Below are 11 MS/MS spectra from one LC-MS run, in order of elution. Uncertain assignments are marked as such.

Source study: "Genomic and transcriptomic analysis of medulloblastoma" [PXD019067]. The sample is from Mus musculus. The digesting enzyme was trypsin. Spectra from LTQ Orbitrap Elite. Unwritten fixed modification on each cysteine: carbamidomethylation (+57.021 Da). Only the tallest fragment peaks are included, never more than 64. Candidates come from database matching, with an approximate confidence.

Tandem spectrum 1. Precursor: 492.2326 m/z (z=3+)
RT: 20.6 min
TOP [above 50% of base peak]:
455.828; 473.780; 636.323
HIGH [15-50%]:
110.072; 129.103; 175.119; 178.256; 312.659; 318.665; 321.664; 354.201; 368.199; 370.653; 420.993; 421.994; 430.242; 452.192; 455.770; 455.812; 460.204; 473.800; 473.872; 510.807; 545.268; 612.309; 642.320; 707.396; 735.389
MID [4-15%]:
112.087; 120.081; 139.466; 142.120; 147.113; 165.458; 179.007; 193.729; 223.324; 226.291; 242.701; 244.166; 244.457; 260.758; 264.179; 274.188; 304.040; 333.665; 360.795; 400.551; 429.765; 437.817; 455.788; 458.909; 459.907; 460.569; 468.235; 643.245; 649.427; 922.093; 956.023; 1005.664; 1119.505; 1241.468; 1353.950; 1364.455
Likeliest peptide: HRPSTGVPDSS[+79.9663]VR, 0.80 / HRPSTGVPDS[+79.9663]SVR, 0.15
Fragment ions, assuming the first:
110.072: Imm-H
112.087: Imm-R-NH3
175.119: y1
274.188: y2
318.665: b6++
321.664: y6-H3PO4++
368.199: b7++
370.653: y6++
430.242: y4-H3PO4
545.268: y5-H3PO4
636.323: b6
642.320: y6-H3PO4
643.245: y5
707.396: a7
735.389: b7

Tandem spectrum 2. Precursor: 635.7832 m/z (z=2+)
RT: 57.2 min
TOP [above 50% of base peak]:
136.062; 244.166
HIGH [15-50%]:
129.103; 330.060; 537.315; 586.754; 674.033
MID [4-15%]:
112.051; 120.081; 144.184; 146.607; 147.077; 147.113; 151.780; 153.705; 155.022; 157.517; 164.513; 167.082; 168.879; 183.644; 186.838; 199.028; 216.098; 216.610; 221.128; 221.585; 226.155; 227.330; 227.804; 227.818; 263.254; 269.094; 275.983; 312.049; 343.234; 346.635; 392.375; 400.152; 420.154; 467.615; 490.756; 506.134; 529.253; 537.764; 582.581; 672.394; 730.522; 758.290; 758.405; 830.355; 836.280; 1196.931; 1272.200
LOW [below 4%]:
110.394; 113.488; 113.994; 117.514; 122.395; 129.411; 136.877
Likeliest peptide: SSQS[+79.9663]ESEIVPK, 0.55 / S[+79.9663]SQSESEIVPK, 0.25 / SS[+79.9663]QSESEIVPK, 0.10
Fragment ions, assuming the first:
129.103: y1-H2O
147.077: a2
147.113: y1
226.155: y2-H2O
244.166: y2
343.234: y3
672.394: y6
830.355: b8-H3PO4

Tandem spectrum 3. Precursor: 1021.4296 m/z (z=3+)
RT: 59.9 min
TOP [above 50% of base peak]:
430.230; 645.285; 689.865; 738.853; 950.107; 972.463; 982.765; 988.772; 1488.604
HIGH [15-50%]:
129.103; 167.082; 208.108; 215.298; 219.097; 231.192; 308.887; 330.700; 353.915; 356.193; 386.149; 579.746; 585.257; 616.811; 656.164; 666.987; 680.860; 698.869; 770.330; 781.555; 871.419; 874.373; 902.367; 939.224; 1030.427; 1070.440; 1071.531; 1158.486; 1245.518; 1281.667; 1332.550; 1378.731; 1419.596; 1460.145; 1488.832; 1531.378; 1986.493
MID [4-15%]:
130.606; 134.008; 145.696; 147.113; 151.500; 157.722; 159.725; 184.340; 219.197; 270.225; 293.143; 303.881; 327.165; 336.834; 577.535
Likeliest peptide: TREEEPCQQSSSS[+79.9663]PPLVTDKES[+79.9663]PGEK, 0.95
Fragment ions:
129.103: y1-H2O
147.113: y1
386.149: PCQ internal
430.230: y4
579.746: b9++
585.257: y10++
645.285: b5
689.865: y13-H3PO4++
738.853: y13++
871.419: y8-H3PO4
874.373: a7
902.367: b7
972.463: y9-H3PO4
988.772: p-H3PO4+++
1030.427: b8
1070.440: y9
1071.531: y10-H3PO4
1158.486: b9
1245.518: b10
1281.667: y12-H3PO4
1332.550: b11
1378.731: y13-H3PO4
1488.604: b13-H3PO4

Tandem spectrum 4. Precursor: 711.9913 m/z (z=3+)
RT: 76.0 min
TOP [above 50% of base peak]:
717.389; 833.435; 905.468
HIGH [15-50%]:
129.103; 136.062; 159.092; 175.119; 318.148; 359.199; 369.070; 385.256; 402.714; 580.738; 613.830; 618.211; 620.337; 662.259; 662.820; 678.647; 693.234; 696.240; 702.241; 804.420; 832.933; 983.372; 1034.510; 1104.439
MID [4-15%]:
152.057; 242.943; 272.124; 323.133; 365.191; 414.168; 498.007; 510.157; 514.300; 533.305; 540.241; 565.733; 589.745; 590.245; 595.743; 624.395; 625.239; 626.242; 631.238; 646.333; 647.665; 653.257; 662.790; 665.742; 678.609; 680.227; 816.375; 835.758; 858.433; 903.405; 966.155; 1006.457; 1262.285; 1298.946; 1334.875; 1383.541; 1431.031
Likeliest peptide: S[+79.9663]KSDSDTLSVETSPSSVATR, 0.40 / SKSDS[+79.9663]DTLSVETSPSSVATR, 0.15 / SKS[+79.9663]DSDTLSVETSPSSVATR, 0.15 / SKSDSDT[+79.9663]LSVETSPSSVATR, 0.15 / anything else, 0.15
Fragment ions, assuming the first:
175.119: y1
272.124: SPS internal
359.199: y7++
402.714: y8++
533.305: y5
620.337: y6
717.389: y7
804.420: y8
816.375: b8-H3PO4
903.405: b9-H3PO4
905.468: y9
983.372: b9-H2O
1034.510: y10

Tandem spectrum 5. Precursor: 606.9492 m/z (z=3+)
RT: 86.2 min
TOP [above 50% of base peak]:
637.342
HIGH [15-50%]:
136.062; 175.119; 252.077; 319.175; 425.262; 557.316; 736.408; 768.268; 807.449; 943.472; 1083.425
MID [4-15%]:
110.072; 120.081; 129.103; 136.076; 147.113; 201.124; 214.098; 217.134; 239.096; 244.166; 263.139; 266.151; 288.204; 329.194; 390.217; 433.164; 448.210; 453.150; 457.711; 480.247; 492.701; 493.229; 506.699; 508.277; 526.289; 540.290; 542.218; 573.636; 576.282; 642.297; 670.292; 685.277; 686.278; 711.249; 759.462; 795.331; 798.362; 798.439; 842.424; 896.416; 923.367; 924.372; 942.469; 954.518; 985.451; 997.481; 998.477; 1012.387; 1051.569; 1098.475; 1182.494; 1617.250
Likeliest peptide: RNS[+79.9663]DSAGPFAVPDHLR, 0.60 / RNSDS[+79.9663]AGPFAVPDHLR, 0.35
Fragment ions, assuming the first:
110.072: Imm-H
120.081: Imm-F
175.119: y1
288.204: y2
319.175: y5++
425.262: y3
433.164: b8++
457.711: b9-H3PO4++
493.229: b10-H3PO4++
506.699: b9++
526.289: y9++
540.290: y4
542.218: b10++
637.342: y5
670.292: b7-H3PO4
711.249: b6
736.408: y6
768.268: b7
807.449: y7
954.518: y8
985.451: b10-H3PO4
1012.387: b9
1051.569: y9
1083.425: b10
1182.494: b11

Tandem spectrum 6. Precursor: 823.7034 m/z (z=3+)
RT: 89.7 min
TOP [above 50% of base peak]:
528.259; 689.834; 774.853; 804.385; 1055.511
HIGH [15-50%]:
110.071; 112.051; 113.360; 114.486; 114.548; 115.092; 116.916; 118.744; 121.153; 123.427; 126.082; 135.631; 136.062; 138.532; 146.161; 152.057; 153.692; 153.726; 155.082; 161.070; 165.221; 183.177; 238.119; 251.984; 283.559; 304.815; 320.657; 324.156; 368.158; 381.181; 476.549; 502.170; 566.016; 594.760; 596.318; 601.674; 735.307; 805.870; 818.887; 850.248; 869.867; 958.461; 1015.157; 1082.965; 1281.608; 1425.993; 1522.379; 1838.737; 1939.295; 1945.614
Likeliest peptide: SSGTAPAPAS[+79.9663]PSPPEPGPGGEAESVR, 0.20 / S[+79.9663]SGTAPAPASPSPPEPGPGGEAESVR, 0.15 / SSGTAPAPASPS[+79.9663]PPEPGPGGEAESVR, 0.10 / SS[+79.9663]GTAPAPASPSPPEPGPGGEAESVR, 0.05 / anything else, 0.50
Fragment ions, assuming the first:
324.156: PPE internal
528.259: y11++
689.834: y14++
804.385: y8
958.461: y10
1055.511: y11
1281.608: y13

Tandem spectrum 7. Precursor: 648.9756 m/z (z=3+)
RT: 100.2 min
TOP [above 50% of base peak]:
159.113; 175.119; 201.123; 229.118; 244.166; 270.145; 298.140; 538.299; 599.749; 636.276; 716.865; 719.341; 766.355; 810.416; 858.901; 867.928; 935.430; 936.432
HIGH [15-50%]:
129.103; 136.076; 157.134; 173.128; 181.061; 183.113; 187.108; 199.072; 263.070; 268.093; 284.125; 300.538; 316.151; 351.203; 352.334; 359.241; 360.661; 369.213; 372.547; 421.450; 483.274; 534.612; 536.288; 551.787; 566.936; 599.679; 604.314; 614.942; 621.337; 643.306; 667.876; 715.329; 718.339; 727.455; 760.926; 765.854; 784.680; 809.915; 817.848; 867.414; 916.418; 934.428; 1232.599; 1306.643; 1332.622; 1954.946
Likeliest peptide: LDSVTVNSLKAT[+79.9663]PQS[+79.9663]PK, 0.85 / LDSVTVNS[+79.9663]LKATPQS[+79.9663]PK, 0.15
Fragment ions, assuming the first:
129.103: y1-H2O
201.123: a2
229.118: b2
244.166: y2
298.140: b3-H2O
316.151: b3
538.299: y5-H3PO4
636.276: y5
643.306: p-NH3+++
715.329: y12++
716.865: y13-H3PO4++
765.854: y13++
766.355: y13++ isotope
809.915: y15-H3PO4++
810.416: y15-H3PO4++ isotope
858.901: y15++
916.418: y16++
1232.599: y11-H3PO4

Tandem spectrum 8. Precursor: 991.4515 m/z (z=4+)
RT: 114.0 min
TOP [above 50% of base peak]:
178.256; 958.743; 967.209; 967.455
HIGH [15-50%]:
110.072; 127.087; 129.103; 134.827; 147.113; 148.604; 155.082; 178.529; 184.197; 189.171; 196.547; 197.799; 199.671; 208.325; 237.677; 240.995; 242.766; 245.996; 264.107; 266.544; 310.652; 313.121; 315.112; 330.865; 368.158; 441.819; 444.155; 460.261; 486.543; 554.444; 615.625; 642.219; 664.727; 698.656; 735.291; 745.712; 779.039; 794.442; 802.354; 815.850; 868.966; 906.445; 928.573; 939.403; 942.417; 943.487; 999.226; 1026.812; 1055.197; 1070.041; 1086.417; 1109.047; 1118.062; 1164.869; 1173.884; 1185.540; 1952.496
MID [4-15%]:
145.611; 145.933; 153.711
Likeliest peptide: GPCEPGHQITETGEHPPLAATGELPREES[+79.9663]VESDVEK, 0.30 / GPCEPGHQITETGEHPPLAATGELPREESVES[+79.9663]DVEK, 0.25 / anything else, 0.45
Fragment ions, assuming the first:
110.072: Imm-H
127.087: a2
129.103: y1-H2O
147.113: y1
155.082: b2
315.112: b3
444.155: b4
735.291: b7
815.850: b15++
942.417: y16++
1118.062: y21-H3PO4++
1173.884: y32+++

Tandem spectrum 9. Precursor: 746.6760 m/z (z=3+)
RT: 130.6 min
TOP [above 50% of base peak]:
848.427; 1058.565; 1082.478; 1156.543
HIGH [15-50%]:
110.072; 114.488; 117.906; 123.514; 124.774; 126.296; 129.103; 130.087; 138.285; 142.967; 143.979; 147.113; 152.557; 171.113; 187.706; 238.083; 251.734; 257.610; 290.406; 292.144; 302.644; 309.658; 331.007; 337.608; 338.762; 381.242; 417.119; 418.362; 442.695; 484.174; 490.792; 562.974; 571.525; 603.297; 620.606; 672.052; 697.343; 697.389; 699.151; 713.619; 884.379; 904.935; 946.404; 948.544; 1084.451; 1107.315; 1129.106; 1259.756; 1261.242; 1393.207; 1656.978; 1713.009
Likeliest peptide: ALEQSHS[+79.9663]LPLPTPSSTS[+79.9663]PTK, 0.25 / ALEQS[+79.9663]HSLPLPTPSSTS[+79.9663]PTK, 0.20 / anything else, 0.55
Fragment ions, assuming the first:
110.072: Imm-H
129.103: y1-H2O
130.087: y1-NH3
147.113: y1
442.695: y8++
848.427: b8-H3PO4
884.379: y8
946.404: b8
1058.565: b10-H3PO4
1082.478: y10
1156.543: b10

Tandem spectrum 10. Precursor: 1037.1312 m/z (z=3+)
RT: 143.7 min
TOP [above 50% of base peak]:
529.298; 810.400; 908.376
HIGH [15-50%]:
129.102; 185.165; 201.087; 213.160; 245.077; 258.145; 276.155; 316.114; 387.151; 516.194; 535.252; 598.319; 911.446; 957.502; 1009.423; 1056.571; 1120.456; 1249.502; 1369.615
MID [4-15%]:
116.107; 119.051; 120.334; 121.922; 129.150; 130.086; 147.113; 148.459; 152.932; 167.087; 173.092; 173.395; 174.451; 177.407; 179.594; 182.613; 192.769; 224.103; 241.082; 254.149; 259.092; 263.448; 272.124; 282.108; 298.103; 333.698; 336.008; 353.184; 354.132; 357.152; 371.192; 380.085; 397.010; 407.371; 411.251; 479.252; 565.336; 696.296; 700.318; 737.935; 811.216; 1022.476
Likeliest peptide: VLSSTINNQVAEADEAAEEETPDS[+79.9663]PGVEK, 0.90
Fragment ions:
129.102: y1-H2O
130.086: y1-NH3
147.113: y1
173.092: AE-CO internal
185.165: a2
201.087: AE internal
213.160: b2
241.082: EE-H2O internal
245.077: DE internal
254.149: PGV internal
258.145: y2-H2O
259.092: EE internal
272.124: AEA internal
276.155: y2
298.103: EAD-H2O internal
316.114: EAD internal
357.152: NNQ internal
371.192: VAEA internal
380.085: PDS[+79.9663] internal
387.151: AEAD internal
529.298: y5
598.319: y6-H3PO4
696.296: y6
810.400: y8-H3PO4
908.376: y8
911.446: y9-H3PO4
957.502: b9
1009.423: y9
1056.571: b10
1120.456: y10-H2O
1249.502: y11-H2O
1369.615: y13-H3PO4

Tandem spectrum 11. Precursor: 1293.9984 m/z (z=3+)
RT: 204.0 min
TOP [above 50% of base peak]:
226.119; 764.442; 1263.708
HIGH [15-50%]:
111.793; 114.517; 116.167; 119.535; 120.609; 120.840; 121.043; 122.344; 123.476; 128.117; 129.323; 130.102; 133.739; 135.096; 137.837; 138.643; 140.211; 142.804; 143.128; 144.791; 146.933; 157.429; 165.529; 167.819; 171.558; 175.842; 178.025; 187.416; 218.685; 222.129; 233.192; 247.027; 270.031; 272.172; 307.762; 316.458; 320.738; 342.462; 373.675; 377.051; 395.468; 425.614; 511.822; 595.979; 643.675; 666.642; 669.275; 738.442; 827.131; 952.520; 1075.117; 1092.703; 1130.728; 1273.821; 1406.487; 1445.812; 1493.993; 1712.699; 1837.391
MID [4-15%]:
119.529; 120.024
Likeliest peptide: EVTPVLVAQTQSSGPQTSTTPQVLS[+79.9663]PTITSPPNALPR, 0.55 / anything else, 0.45
Fragment ions:
272.172: y2
738.442: b7
764.442: y7
952.520: y9
1263.708: y12
1445.812: y14-H3PO4